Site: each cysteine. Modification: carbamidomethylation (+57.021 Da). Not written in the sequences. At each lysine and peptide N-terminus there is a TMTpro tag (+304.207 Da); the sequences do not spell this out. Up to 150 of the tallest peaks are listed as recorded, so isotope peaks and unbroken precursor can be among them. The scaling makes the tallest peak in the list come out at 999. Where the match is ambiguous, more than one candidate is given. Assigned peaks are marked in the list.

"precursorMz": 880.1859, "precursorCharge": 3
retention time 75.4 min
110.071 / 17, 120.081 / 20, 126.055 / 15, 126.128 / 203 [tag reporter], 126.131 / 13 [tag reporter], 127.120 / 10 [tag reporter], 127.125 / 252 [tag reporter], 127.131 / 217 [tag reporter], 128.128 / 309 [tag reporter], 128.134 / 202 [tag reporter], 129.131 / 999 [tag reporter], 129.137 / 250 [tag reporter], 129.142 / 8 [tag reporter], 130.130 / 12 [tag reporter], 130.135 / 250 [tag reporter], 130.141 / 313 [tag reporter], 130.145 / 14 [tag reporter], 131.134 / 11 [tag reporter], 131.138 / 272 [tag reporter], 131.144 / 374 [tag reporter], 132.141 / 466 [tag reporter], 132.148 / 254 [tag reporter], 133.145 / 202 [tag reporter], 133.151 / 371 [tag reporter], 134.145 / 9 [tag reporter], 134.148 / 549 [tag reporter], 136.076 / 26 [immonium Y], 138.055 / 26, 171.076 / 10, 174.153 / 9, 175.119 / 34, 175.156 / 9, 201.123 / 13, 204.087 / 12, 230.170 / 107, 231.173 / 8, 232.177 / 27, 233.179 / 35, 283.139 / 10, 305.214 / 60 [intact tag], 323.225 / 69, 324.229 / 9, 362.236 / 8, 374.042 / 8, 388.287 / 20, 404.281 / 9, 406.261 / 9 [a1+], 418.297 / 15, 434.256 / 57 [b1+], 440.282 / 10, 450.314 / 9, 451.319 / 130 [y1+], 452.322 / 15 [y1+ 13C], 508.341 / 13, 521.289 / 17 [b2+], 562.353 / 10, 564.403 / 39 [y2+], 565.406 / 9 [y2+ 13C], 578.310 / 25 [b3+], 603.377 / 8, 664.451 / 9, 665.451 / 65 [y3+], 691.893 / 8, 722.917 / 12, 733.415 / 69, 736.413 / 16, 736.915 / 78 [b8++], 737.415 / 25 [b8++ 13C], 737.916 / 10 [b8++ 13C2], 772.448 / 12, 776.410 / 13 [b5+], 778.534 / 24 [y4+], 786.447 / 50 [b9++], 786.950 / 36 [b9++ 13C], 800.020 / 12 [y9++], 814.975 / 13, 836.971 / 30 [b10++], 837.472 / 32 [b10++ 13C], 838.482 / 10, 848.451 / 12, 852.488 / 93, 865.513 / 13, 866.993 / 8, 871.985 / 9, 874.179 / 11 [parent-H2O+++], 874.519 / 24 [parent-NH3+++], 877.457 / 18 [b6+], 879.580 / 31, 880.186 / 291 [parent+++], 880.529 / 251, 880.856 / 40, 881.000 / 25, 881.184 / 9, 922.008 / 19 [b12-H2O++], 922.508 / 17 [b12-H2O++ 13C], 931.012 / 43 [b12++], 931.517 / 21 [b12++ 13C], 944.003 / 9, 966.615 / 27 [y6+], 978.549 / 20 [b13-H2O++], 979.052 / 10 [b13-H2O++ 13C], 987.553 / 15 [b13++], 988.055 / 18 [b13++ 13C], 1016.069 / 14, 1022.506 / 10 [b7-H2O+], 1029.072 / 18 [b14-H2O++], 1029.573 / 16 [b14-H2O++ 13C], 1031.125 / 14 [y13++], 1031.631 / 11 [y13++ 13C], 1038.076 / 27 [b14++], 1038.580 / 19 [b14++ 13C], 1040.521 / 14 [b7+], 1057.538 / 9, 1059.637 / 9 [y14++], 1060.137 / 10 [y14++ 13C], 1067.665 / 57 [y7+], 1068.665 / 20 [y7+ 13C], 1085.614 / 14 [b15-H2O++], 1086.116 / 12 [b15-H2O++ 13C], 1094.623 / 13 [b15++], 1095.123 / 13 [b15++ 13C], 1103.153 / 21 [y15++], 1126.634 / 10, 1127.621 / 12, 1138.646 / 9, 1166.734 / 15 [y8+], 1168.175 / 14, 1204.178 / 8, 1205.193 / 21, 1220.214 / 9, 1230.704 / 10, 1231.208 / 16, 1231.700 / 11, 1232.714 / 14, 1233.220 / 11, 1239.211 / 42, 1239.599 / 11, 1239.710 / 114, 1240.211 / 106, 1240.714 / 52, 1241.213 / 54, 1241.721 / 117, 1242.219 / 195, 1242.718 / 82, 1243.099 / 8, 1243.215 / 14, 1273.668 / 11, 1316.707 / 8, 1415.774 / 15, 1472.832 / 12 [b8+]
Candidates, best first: {"ESGPTTYKVTSTLTIK": "almost certain"}
Modified residues: only the fixed ones; Explained intensity: 77%; Bond coverage: 13 of 15; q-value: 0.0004; Precursor neutral mass: 2637.536 Da

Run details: Taxonomy: Homo sapiens. Protease: trypsin. How were the spectra acquired? On Orbitrap Exploris 480, using HCD.